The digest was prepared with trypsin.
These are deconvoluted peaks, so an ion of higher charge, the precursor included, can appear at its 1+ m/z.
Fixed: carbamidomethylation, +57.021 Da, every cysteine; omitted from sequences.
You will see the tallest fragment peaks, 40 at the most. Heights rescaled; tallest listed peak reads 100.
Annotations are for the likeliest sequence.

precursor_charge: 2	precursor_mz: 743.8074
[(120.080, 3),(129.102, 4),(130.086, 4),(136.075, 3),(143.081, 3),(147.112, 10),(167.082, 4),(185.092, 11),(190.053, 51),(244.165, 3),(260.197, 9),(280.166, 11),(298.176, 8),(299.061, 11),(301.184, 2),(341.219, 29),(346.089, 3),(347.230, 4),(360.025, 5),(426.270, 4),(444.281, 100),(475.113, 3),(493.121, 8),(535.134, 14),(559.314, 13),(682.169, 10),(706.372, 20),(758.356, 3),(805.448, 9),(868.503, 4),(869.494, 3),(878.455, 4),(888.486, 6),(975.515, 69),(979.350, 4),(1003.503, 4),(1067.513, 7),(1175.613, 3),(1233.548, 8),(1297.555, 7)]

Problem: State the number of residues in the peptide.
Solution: The peptide is 12 residues long.

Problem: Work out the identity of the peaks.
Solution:
  147.112 y1 +K
  260.197 y2 +L
  347.230 y3 +S
  444.281 y4 +P
  559.314 y5 +D
  706.372 y6 +F
  805.448 y7 +V
  1067.513 y9 +DM(+15.99)
  1297.555 y11 +DD
  190.053 b1 +(+42.01)-M(+15.99)
  535.134 b4 +DDD
  682.169 b5 +M(+15.99)
  129.102 y1-18
  130.086 y1-17
  426.270 y4-18
  888.486 y8-64
  1003.503 y9-64
  167.082 int. PS-18
  185.092 int. PS
  280.166 int. PSL-18
  298.176 int. PSL
  346.089 int. DDD
  493.121 int. DDDM(+15.99)
  120.080 imm F

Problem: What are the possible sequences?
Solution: (+42.01)-M(+15.99)DDDM(+15.99)VFDPSLK, probability 0.99

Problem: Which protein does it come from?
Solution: Eukaryotic translation initiation factor 2 subunit 2 (LOC118273908, A0A2H1VLT7, Spodoptera frugiperda), residues 1 to 12; the same sequence is also encoded elsewhere (other genes: 1).

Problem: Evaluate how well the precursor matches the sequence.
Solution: Calc. m/z 743.8075, error -0.1 ppm.